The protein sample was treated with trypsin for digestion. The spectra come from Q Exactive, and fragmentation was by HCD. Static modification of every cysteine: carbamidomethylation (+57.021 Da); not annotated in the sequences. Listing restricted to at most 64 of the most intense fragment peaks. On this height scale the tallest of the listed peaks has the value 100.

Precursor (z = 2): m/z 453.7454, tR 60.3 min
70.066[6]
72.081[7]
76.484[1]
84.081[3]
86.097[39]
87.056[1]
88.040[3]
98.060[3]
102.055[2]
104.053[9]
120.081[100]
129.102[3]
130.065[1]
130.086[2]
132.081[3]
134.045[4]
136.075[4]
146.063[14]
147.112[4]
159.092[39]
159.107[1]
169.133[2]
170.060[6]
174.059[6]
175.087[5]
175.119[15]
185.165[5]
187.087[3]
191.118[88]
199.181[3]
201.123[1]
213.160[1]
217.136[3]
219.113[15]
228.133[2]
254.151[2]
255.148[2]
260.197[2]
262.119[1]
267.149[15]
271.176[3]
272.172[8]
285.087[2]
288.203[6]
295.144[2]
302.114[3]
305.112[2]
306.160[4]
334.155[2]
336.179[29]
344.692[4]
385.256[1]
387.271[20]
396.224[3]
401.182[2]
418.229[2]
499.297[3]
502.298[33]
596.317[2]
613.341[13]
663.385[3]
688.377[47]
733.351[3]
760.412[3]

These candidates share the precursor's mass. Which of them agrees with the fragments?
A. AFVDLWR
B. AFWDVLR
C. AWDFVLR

B
Ion matches (b and y): 5 for A, 8 for B and 4 for C.

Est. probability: 0.99
Assigned peaks:
mz,ion
72.081,immonium V
86.097,immonium L/I
88.040,immonium D
120.081,immonium F
159.092,immonium W
175.119,y1
185.165,internal VL-CO
191.118,a2
213.160,internal VL
219.113,b2
271.176,y2-NH3
288.203,y2
302.114,internal WD
306.160,internal FW-CO
334.155,internal FW
336.179,y5-NH3(2+)
344.692,y5(2+)
387.271,y3
401.182,internal WDV
418.229,y6(2+)
502.298,y4
688.377,y5